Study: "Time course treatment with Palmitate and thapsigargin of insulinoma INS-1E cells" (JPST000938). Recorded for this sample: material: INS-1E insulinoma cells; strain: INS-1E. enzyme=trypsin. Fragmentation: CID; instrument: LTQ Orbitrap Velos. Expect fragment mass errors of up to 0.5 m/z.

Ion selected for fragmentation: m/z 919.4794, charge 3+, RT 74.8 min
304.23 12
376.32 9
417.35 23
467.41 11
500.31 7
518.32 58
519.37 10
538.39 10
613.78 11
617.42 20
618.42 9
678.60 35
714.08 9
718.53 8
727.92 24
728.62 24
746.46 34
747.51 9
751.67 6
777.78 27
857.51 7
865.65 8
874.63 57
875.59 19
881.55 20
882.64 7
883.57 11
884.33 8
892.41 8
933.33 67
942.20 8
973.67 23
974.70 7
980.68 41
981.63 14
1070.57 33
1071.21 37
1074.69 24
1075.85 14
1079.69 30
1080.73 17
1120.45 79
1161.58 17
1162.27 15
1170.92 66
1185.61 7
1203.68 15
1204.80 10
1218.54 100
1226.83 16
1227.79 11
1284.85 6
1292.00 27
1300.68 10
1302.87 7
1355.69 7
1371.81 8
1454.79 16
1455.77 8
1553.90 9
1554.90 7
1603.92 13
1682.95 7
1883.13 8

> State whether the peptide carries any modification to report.
Yes; an iTRAQ 8-plex tag on the N-terminus and oxidation on M8.

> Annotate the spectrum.
304.23: y2 +ER, 417.35: y3 +L, 518.32: y4 +T, 617.42: y5 +V, 746.46: y6 +E, 874.63: y7 +Q, 973.67: y8 +V, 1074.69: y9 +T, 1203.68: y10 +E, 1302.87: y11 +V, 718.53: b4, 881.55: b5 +Y, 980.68: b6 +V, 1079.69: b7 +V, 1226.83: b8 +M[Oxidation], 1355.69: b9 +E, 678.60: b9^2, 1454.79: b10 +V, 727.92: b10^2, 1553.90: b11 +V, 777.78: b11^2, 1682.95: b12 +E, 892.41: b13^2 +T, 1883.13: b14 +V, 942.20: b14^2, 1070.57: b16^2 +QE, 1120.45: b17^2 +V, 1170.92: b18^2 +T, 1292.00: b20^2 +LE, 500.31: y4-18, 857.51: y7-17, 1185.61: y10-18, 1284.85: y11-18, 883.57: b13-18^2, 933.33: b14-18^2, 1161.58: b18-18^2, 1218.54: b19-18^2, 519.37: y4+i, 618.42: y5+i, 747.51: y6+i, 875.59: y7+i, 882.64: b5+i, 974.70: y8+i, 981.63: b6+i, 1075.85: y9+i, 1080.73: b7+i, 1204.80: y10+i, 1227.79: b8+i, 1455.77: b10+i, 1554.90: b11+i

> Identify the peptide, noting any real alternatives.
[iTRAQ8plex]-GENLYVVM[Oxidation]EVVETVQEVTLER
Confidence in the match: 0.99

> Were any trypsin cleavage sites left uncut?
No.